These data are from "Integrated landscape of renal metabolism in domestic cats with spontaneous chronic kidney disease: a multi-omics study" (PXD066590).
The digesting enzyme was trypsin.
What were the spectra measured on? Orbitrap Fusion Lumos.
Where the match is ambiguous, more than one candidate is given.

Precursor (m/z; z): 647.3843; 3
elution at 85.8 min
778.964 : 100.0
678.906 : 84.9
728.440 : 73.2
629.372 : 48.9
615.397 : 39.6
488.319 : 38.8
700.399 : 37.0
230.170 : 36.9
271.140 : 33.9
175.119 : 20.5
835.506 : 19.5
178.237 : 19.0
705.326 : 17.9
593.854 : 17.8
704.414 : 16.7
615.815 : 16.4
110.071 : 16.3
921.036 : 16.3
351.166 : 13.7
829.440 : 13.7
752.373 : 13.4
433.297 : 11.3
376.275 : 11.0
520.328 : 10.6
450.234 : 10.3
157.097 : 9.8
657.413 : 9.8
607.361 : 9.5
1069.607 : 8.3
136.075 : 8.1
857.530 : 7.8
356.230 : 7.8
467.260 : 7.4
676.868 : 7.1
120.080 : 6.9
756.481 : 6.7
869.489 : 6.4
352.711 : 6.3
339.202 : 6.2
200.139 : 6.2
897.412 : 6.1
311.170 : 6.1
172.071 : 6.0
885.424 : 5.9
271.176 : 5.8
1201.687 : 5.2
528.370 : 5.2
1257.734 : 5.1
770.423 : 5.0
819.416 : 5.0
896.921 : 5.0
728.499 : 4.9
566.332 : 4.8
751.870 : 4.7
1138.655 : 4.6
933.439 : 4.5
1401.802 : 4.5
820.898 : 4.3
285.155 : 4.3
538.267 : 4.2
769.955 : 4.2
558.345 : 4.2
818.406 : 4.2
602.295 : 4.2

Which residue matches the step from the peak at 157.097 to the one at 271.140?
That is a gap of 114.043, so it matches asparagine (N) (residue mass 114.043).

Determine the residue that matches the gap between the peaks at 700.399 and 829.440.
gap=129.041; residue=glutamate (E); residue mass=129.043

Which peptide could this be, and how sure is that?
VGNLTVVAK[TMT6plex]EPDSILR (confidence 99%)

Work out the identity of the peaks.
157.097 b(2)
172.071 internal-GN
175.119 y(1)
230.170 tag ion
271.140 b(3)
271.176 y(2)-NH3
285.155 internal-GNL
467.260 b(5)-H2O
488.319 y(4)
528.370 internal-VAK[TMT6plex]
558.345 internal-AK[TMT6plex]E
566.332 b(6)-H2O
593.854 y(8)^2
629.372 y(9)^2
657.413 internal-VAK[TMT6plex]E
678.906 y(10)^2
700.399 y(6)
728.440 y(11)^2
769.955 y(12)-H2O^2
778.964 y(12)^2
829.440 y(7)
835.506 y(13)^2
921.036 y(15)^2
1257.734 y(9)

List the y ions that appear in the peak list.
y1, y4, y6, y7, y8, y9, y10, y11, y12, y13 and y15.

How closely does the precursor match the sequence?
The error is +0.3 ppm, given a calculated m/z of 647.3841.

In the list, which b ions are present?
b2 and b3.